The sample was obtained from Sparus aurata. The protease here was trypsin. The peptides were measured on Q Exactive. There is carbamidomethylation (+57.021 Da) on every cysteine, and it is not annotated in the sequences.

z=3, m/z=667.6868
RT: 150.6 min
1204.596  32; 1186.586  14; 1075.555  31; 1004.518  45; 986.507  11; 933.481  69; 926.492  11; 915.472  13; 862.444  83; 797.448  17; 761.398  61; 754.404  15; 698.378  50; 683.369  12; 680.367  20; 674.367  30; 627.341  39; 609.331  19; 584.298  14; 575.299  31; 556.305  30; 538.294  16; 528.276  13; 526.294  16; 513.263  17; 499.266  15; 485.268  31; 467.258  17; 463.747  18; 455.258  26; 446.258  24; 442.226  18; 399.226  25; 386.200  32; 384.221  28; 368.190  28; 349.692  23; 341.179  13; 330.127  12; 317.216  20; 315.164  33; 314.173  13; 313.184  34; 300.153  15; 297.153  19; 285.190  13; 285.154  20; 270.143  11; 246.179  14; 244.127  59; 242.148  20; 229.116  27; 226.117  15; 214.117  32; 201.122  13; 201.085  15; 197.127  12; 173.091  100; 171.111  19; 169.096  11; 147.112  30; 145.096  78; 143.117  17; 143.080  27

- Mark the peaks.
  147.112 → y1+
246.179 → y2+
317.216 → y3+
446.258 → y4+
575.299 → y5+
674.367 → y6+
761.398 → y7+
862.444 → y8+
933.481 → y9+
1004.518 → y10+
1075.555 → y11+
1204.596 → y12+
173.091 → b2+
244.127 → b3+
315.164 → b4+
386.200 → b5+
485.268 → b6+
556.305 → b7+
627.341 → b8+
698.378 → b9+
797.448 → b10+
926.492 → b11+
915.472 → y9-H2O+
986.507 → y10-H2O+
1186.586 → y12-H2O+
226.117 → b3-H2O+
297.153 → b4-H2O+
368.190 → b5-H2O+
467.258 → b6-H2O+
538.294 → b7-H2O+
609.331 → b8-H2O+
680.367 → b9-H2O+
145.096 → a2+
143.080 → AA internal
143.117 → AV-CO internal
171.111 → AV internal
201.085 → EA internal
201.122 → VE-CO internal
214.117 → AAA internal
229.116 → VE internal
242.148 → AAV internal
285.154 → AAAA internal
300.153 → AVE internal
313.184 → AAAV internal
330.127 → EEA internal

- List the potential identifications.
  TAAAAVAAAVEAAATSVEEAVK
How sure: high, 99%

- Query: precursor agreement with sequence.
  Theoretical m/z = 667.6881, thus error = -2.0 ppm.